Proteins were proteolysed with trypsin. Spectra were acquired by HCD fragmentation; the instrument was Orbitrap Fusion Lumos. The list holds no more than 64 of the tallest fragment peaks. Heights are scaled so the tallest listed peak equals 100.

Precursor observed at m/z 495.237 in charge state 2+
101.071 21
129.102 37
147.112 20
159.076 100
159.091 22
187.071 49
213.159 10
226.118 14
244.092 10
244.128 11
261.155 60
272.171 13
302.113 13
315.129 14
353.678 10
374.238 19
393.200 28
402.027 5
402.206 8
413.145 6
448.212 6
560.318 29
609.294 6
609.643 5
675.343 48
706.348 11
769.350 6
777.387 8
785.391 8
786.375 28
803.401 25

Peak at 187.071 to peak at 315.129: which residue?
They sit 128.058 apart, and that matches glutamine (Q) (residue mass 128.059).

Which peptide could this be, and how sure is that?
DAQDWLNK
Reliability: 99%
Next best: none in contention

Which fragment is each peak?
a(2)+ = 159.08; y(2)+ = 261.16; b(2)+ = 187.07; y(5)+ = 675.34; y(1)-H2O+ = 129.10; y(4)+ = 560.32; y(6)-NH3+ = 786.38; y(6)-H2O++ = 393.20; y(6)+ = 803.40; immonium W = 159.09; immonium Q = 101.07; y(1)+ = 147.11; y(3)+ = 374.24; b(3)+ = 315.13; internal DW = 302.11; y(2)-NH3+ = 244.13; internal QD = 244.09; y(6)++ = 402.21; y(6)-H2O+ = 785.39

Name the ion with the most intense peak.
mz=159.076; ion=a(2)+; description=the first 2 residues (DA), charge 1+, minus CO